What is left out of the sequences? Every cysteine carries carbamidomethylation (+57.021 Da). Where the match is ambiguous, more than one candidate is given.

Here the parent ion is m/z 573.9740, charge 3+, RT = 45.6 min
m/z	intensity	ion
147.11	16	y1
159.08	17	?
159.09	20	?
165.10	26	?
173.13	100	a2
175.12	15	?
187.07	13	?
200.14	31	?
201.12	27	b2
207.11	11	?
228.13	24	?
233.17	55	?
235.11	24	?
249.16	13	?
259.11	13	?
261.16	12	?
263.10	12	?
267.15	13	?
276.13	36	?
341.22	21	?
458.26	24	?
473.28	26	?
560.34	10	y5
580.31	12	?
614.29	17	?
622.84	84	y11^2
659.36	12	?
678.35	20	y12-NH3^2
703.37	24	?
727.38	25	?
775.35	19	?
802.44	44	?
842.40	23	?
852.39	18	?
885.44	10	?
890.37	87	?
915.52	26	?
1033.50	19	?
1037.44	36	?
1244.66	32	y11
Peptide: SIFQPSSYHIVVNTK
Conf.: possible, 60%
Competing matches: another sequence or form (possible, 40%)
Precursor neutral mass: 1718.900 Da

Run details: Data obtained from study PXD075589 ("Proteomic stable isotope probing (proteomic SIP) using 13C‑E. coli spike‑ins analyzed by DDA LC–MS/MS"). Recorded for this sample: organism: mouse gut microbiome with Escherichia coli spike-in; material: feces peptides spiked with E. coli peptides; treatment: 13C-labeled E. coli peptide spike-in; dose: 2 atom% 13C. Enzyme: trypsin. How were the spectra acquired? On Orbitrap Fusion, using HCD.